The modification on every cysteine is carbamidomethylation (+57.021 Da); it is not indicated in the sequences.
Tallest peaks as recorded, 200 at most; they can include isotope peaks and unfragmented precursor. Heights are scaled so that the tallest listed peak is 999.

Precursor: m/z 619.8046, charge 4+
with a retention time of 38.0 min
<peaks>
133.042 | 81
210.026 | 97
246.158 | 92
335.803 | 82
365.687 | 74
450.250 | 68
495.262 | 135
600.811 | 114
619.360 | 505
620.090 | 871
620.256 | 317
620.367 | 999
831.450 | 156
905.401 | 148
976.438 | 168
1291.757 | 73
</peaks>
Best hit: IHALRPDDAPNTAQACLEQEAR
Confidence: uncertain
Could also be: LHALRPDDAPNTAQACLEQEAR [outside chance]
Fragment ions (first sequence): y(8) = 976.438 | y(7) = 905.401 | b(9)++ = 495.262 | b(11)++ = 600.811 | y(2) = 246.158 | imm C(cam) = 133.042

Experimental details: The protease used was trypsin. Fragmentation: HCD; instrument: Q Exactive.